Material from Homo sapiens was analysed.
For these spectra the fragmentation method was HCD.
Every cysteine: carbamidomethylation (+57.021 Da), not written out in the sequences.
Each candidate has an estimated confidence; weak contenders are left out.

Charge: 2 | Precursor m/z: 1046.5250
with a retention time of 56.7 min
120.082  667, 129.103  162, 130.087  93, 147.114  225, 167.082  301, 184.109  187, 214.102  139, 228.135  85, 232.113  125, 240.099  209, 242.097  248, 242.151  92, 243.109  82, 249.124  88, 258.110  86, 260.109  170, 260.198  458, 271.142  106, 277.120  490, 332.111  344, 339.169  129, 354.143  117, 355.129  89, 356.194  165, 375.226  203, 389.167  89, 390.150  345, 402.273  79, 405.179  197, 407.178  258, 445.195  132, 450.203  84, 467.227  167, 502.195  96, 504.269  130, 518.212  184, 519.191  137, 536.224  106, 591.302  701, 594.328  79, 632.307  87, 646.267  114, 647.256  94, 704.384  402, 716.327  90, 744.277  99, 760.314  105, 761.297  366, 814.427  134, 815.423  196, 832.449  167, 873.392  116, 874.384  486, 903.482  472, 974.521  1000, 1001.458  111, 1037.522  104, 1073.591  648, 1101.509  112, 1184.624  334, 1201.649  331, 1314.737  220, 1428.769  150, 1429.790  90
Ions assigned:
120.082: F immonium
129.103: y1-H2O+
130.087: y1-NH3+
147.114: y1+
228.135: int NL
232.113: a2+
240.099: int EQ-H2O
242.097: b2-H2O+
242.151: int LQ
243.109: int QN
249.124: int FE-CO
258.110: int EQ
260.109: b2+
260.198: y2+
271.142: int AAQ
277.120: int FE
332.111: int SED
356.194: int QNL
375.226: y3+
389.167: b3-H2O+
390.150: b3-NH3+
405.179: int FEQ
407.178: b3+
445.195: int ISED
504.269: y4+
518.212: b4-H2O+
519.191: b4-NH3+
536.224: b4+
591.302: y5+
646.267: b5-H2O+
647.256: b5-NH3+
704.384: y6+
760.314: b6-H2O+
761.297: b6-NH3+
815.423: y7-NH3+
832.449: y7+
873.392: b7-H2O+
874.384: b7-NH3+
903.482: y8+
974.521: y9+
1001.458: b8-H2O+
1037.522: p-H2O++
1073.591: y10+
1101.509: b9-NH3+
1184.624: y11-NH3+
1201.649: y11+
1314.737: y12+
1428.769: y13+
Matches:
#1 QMFEQNLQVAAQISEDLK | 99%
Modified residues: none
Elemental formula: C90H146N24O31S
Monoisotopic mass: 2091.0307 Da
Mass error: +2.3 ppm
Matched intensity: 86%
Bond coverage: 16 of 17
Source protein: Exocyst complex component 3 (EXOC3, O60645)
Position in protein: 430-447
Organism: Homo sapiens
Order not shown by the fragments: Q1-M2